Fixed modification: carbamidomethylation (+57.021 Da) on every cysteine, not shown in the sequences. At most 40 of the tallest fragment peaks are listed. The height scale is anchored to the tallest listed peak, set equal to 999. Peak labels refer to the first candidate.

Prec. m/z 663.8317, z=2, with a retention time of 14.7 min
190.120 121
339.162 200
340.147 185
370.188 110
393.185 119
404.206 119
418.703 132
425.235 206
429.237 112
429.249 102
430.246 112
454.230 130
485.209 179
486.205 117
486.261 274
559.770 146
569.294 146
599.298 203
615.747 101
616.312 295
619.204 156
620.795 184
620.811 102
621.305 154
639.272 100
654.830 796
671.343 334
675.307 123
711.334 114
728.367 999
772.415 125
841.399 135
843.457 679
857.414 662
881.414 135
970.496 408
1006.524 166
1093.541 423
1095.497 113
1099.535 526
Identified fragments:
728.367: y(8)
654.830: parent-18^2
857.414: y(9)
1099.535: y(11)
970.496: y(10)
671.343: y(7)
486.261: y(5)
599.298: b(5)
339.162: b(3)-18
340.147: b(3)-17
841.399: b(8)
881.414: b(9)-17
711.334: y(8)-17
429.249: y(4)
Possible peptides:
  QVELEGGQGPGQK | high
PTMs: none
Cleavages seen: 7 of 12
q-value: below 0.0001
Protein's organism: Homo sapiens
Order taken from the database: Q1-V2, G7-Q8, P10-K13

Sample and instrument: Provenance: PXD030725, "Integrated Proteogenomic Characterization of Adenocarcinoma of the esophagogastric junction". Source organism: Homo sapiens. Recorded for this sample: material: esophagogastric junction tissue. Protease for the digest: trypsin. Run on autoflex.